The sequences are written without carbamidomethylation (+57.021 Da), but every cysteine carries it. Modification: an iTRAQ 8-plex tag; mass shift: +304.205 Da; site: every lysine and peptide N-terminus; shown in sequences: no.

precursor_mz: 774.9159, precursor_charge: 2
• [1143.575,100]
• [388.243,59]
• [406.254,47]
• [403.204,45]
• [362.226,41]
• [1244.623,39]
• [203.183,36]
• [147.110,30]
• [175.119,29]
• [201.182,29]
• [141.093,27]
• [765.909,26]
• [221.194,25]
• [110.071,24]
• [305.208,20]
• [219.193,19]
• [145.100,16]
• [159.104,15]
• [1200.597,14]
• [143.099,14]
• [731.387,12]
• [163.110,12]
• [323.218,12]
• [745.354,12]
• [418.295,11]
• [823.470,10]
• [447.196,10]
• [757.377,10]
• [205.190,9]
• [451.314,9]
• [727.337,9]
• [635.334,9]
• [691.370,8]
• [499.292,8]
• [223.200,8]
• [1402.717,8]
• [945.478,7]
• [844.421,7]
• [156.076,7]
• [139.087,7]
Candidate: TPTTVNLDNNR - 0.99
PTMs: only the fixed ones | Formula: C57[13C]7H109N20[15N]O23 | Share of listed intensity explained: 34% | Bonds covered: 6 of 10 | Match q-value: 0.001 | Observed mass: 1547.817 Da | Residues whose order the peaks leave open: P2-T3, N6-D8
Marked peaks:
| m/z | ion |
|---|---|
| 175.119 | y1 +R |
| 403.204 | y3 +NN |
| 745.354 | y6 +NLD |
| 844.421 | y7 +V |
| 945.478 | y8 +T |
| 1143.575 | y10 +PT |
| 406.254 | b1 +T |
| 727.337 | y6-H2O |
| 765.909 | precursor-H2O++ |

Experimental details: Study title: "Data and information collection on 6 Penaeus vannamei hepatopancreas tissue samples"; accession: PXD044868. This sample is of Penaeus vannamei origin. Recorded for this sample: material: hepatopancreas; treatment: white spot syndrome virus infection; time: 12 h post infection. The digest was prepared with trypsin. For these measurements the instrument was Q Exactive HF.